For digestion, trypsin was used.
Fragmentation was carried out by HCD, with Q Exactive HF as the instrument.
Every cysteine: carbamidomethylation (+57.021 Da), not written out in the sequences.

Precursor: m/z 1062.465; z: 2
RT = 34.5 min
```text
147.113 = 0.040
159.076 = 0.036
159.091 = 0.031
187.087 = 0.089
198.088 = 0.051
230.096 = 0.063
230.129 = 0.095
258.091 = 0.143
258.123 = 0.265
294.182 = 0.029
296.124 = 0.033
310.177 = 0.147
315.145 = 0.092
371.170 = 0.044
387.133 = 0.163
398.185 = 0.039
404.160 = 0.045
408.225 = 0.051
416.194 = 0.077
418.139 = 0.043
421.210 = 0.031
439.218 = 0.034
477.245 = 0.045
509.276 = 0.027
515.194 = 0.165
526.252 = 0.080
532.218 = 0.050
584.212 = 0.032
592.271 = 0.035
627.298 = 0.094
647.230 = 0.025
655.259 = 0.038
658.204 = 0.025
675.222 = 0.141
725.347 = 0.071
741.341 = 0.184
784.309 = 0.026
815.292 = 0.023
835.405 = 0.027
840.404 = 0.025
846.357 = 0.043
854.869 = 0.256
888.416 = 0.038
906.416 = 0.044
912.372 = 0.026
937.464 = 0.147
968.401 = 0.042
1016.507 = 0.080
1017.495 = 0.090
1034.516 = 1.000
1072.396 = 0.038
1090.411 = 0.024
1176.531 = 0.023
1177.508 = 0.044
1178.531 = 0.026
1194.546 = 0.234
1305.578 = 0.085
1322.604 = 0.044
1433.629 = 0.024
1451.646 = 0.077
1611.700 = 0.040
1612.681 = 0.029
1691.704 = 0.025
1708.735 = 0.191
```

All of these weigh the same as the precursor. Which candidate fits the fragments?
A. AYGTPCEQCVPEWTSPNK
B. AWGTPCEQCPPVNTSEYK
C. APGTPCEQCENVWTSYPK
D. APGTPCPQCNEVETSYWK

Option B. Matched b and y ion counts: 1 for A, 18 for B, 1 for C and 1 for D.

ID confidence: very strong
Marked peaks: y(1) at 147.113, internal GT at 159.076, imm. W at 159.091, internal PC-CO at 230.096, a(2) at 230.129, internal PC at 258.091, b(2) at 258.123, internal PPV at 294.182, y(2) at 310.177, b(3) at 315.145, internal PCE at 387.133, b(4)-H2O at 398.185, internal PPVN at 408.225, b(4) at 416.194, internal CEQ at 418.139, y(3)-H2O at 421.210, y(3) at 439.218, internal PPVNT at 509.276, internal PCEQ at 515.194, y(4) at 526.252, y(5) at 627.298, internal PCEQC at 675.222, y(6) at 741.341, b(7)-H2O at 784.309, y(7) at 840.404, y(14)-NH3^2 at 846.357, y(14)^2 at 854.869, b(8)-H2O at 912.372, y(8) at 937.464, y(9)-H2O at 1016.507, y(9)-NH3 at 1017.495, y(9) at 1034.516, b(9)-H2O at 1072.396, b(9) at 1090.411, y(10)-H2O at 1176.531, y(10) at 1194.546, y(11)-NH3 at 1305.578, y(11) at 1322.604, y(12)-H2O at 1433.629, y(12) at 1451.646, y(14)-NH3 at 1691.704, y(14) at 1708.735